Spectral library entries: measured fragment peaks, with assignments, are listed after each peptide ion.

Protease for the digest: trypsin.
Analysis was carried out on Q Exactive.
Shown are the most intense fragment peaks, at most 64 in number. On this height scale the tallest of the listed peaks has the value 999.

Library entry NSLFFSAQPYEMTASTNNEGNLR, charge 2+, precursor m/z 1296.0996
120.081 ... 138 = immonium F, 120.531 ... 39
138.055 ... 113, 139.226 ... 39
139.835 ... 53, 163.706 ... 43
175.119 ... 66 = y1, 202.082 ... 170 = b2
204.086 ... 43, 236.910 ... 41
255.735 ... 43, 261.159 ... 53 = internal LF
267.150 ... 51 = internal FF-CO, 287.172 ... 106 = a3
295.145 ... 108 = internal FF, 297.156 ... 95 = b3-H2O
315.166 ... 482 = b3, 325.774 ... 48
348.193 ... 51 = internal SLF, 414.424 ... 45
417.215 ... 50, 435.205 ... 64
435.655 ... 54, 437.215 ... 85
459.268 ... 200 = y4, 462.235 ... 117 = b4
870.868 ... 50, 876.339 ... 58
894.621 ... 53, 917.449 ... 79 = y8
1004.480 ... 208 = y9, 1075.514 ... 161 = y10
1097.032 ... 59, 1176.561 ... 143 = y11
1236.137 ... 65, 1307.599 ... 121 = y12
1314.937 ... 50, 1436.646 ... 83 = y13
1437.644 ... 87 = y13 isotope, 1599.714 ... 66 = y14
1679.724 ... 72 = y15-NH3, 1696.761 ... 999 = y15
1807.794 ... 97 = y16-NH3, 1809.818 ... 55
1824.825 ... 81 = y16, 1897.858 ... 79
1982.881 ... 163 = y18, 2131.926 ... 56
2316.140 ... 67, 2542.131 ... 61
Confidence: 0.99